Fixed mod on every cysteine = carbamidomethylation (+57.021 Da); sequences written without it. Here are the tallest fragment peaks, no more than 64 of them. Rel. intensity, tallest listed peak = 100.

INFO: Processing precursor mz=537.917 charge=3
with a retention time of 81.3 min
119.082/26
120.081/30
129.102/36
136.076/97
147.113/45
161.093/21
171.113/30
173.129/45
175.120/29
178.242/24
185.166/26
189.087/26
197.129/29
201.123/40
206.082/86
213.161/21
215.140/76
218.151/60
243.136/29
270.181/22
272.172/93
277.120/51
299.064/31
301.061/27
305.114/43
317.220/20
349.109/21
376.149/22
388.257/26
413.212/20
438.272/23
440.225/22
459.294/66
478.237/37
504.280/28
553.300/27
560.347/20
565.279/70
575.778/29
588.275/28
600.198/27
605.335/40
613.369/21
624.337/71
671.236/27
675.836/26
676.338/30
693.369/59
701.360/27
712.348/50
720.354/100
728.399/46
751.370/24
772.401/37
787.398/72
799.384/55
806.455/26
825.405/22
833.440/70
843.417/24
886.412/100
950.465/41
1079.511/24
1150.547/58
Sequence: TCSIAEYYADKYK [99%]
Formula: C72H106N16O24S | Intensity explained: 22% | Backbone bonds with an ion: 9 of 12 | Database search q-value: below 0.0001 | Source protein: Argonaute protein wago-1 (wago-1, Q21770) | Position in protein: 389-401 | Taxon: Caenorhabditis elegans
Peak identities:
- y1+, 147.113
- y3+, 438.272
- y4+, 553.300
- y5+, 624.337
- y6+, 787.398
- y7+, 950.465
- y8+, 1079.511
- y9+, 1150.547
- y9++, 575.778
- y11++, 675.836
- y1-H2O+, 129.102
- immonium Y, 136.076
- y11++ isotope, 676.338

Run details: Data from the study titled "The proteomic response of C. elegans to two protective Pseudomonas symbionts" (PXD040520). Sample: Caenorhabditis elegans. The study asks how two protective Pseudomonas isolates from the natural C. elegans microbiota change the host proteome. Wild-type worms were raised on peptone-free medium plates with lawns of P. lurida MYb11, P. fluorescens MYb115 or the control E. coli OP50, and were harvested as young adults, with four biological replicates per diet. Sample conditions: material: whole body; genotype: wild type; treatment: Escherichia coli OP50 (control); time: 12 h post L4 (young adult); medium: peptone-free medium plates. The proteins were cleaved with trypsin. Peptides were fragmented with HCD and the spectra were recorded on Orbitrap Fusion Lumos.